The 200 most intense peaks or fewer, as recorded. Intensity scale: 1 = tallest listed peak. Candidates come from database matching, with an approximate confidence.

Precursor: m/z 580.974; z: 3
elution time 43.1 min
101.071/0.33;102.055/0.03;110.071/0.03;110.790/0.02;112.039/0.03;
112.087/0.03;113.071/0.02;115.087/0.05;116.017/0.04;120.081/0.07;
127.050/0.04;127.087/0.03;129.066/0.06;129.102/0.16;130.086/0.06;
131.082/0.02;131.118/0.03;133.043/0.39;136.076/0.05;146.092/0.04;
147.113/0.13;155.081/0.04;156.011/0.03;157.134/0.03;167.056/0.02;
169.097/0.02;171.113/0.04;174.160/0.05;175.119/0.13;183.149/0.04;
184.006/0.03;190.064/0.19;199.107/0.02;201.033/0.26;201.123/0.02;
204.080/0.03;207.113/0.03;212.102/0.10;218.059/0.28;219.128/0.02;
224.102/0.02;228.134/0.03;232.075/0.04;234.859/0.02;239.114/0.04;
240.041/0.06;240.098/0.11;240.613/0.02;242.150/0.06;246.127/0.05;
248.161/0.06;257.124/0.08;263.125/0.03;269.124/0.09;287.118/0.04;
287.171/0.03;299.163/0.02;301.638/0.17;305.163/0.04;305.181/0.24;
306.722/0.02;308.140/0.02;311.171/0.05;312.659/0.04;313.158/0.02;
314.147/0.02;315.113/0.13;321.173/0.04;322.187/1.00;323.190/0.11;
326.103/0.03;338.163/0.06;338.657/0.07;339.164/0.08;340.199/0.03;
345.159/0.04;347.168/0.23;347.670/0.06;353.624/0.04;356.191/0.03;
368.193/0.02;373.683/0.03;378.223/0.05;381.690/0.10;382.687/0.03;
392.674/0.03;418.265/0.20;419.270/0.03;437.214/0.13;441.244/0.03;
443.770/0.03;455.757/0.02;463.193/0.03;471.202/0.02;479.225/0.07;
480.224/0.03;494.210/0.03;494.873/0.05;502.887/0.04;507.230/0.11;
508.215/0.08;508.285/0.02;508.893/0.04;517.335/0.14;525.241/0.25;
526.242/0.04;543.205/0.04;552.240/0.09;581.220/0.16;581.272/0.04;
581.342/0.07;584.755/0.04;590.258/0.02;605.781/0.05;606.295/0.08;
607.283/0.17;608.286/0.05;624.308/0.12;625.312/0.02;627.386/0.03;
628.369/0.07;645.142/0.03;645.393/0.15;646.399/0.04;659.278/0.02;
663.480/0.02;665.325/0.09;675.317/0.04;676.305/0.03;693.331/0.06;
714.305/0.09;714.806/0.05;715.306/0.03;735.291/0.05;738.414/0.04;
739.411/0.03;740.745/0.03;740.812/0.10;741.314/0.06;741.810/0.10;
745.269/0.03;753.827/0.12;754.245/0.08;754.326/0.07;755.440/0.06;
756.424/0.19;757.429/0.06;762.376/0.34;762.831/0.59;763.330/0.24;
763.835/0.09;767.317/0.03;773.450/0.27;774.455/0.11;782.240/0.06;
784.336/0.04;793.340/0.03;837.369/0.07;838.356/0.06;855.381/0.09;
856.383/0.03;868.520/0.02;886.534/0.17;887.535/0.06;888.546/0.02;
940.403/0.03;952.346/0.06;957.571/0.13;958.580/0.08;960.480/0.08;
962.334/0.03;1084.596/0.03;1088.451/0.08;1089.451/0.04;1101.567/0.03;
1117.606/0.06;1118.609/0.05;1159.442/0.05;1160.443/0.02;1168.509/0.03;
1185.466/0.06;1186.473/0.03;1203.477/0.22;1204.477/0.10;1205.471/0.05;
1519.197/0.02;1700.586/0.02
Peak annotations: 147.113 = y1 +K | 248.161 = y2 +T | 305.181 = y3 +G | 418.265 = y4 +L | 517.335 = y5 +V | 645.393 = y6 +Q | 773.450 = y7 +Q | 886.534 = y8 +L | 443.770 = y8²⁺ | 957.571 = y9 +A | 1117.606 = y10 +C(+57.02) | 257.124 = b2 +QQ | 314.147 = b3 +G | 525.241 = b5 +PN | 624.308 = b6 +V | 784.336 = b7 +C(+57.02) | 855.381 = b8 +A | 129.102 = y1-H2O | 130.086 = y1-NH3 | 287.171 = y3-H2O | 201.123 = y4-NH3²⁺ | 627.386 = y6-H2O | 628.369 = y6-NH3 | 755.440 = y7-H2O | 756.424 = y7-NH3 | 378.223 = y7-H2O²⁺ | 868.520 = y8-H2O | 239.114 = b2-H2O | 240.098 = b2-NH3 | 507.230 = b5-H2O | 508.215 = b5-NH3 | 606.295 = b6-H2O | 607.283 = b6-NH3 | 767.317 = b7-NH3 | 837.369 = b8-H2O | 838.356 = b8-NH3 | 101.071 = a1 | 269.124 = int GPN | 311.171 = int PNV | 345.159 = int C(+57.02)AL | 356.191 = int QQV | 368.193 = int GPNV | 441.244 = int ALQQ | 471.202 = int PNVC(+57.02) | 133.043 = imm. C(cam) | 419.270 = y4 13C | 526.242 = b5 13C | 608.286 = b6-NH3 13C | 625.312 = b6 13C | 646.399 = y6 13C | 757.429 = y7-NH3 13C | 774.455 = y7 13C | 856.383 = b8 13C | 887.535 = y8 13C | 888.546 = y8 13C2 | 958.580 = y9 13C | 1118.609 = y10 13C
Putative peptide: QQGPNVC(+57.02)ALQQVLGTK (confidence 0.99)
Formula: C73H125N23O24S
Explained intensity: 36%
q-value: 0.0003

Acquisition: The material is from Xenopus laevis. Conditions of this sample: material: calvaria bone (frontoparietal); time: stage NF60 (metamorphic tadpole). Proteins were subjected to digestion with trypsin. The fragmentation method was HCD, and the measurements were made on Q Exactive HF-X.